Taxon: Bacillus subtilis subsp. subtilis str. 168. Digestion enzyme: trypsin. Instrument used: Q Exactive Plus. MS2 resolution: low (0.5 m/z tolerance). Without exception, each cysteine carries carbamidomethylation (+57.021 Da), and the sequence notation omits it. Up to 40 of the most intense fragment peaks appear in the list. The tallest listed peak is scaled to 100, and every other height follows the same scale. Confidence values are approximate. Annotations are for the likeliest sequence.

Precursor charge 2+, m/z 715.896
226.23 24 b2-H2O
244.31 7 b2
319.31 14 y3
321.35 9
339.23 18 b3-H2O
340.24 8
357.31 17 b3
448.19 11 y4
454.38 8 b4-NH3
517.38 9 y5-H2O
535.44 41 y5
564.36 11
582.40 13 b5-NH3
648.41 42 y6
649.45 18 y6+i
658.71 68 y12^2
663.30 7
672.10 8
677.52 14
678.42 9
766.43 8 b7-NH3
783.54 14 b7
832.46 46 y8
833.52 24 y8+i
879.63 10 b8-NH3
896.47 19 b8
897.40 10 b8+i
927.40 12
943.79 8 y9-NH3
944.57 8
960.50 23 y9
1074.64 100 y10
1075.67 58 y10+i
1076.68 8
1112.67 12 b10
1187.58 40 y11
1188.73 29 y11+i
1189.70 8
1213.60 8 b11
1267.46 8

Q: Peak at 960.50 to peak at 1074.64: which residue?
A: With a residue mass of 114.04, asparagine (N) matches the gap of 114.14.

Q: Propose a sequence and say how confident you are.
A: DKINQLALSETAK
Certainty: 99%

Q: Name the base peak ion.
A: The identity of the m/z 1074.64 peak is y10: the last 10 residues (NQLALSETAK), charge 1+.

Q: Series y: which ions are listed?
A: y3, y4, y5, y6, y8, y9, y10, y11 and y12.